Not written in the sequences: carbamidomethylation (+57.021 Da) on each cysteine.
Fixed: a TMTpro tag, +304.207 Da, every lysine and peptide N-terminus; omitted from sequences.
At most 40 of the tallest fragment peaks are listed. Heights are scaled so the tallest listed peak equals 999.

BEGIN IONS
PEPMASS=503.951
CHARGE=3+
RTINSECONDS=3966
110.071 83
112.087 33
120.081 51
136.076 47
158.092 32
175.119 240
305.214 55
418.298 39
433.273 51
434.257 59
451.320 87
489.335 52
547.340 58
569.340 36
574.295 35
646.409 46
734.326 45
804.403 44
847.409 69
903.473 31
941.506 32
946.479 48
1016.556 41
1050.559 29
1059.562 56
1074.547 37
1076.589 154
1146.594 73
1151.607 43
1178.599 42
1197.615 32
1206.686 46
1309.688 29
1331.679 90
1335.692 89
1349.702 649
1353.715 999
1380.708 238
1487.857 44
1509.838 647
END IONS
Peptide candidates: unknown

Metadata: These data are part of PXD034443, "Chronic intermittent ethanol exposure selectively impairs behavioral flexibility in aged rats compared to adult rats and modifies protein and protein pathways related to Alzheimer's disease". The sample derives from Rattus norvegicus. Conditions of this sample: material: hippocampus; time: aged (70 weeks old at start); tmt mix: ethanol gavage and water gavage rats; fraction: 17. Protease: trypsin. MS instrument: Q Exactive HF.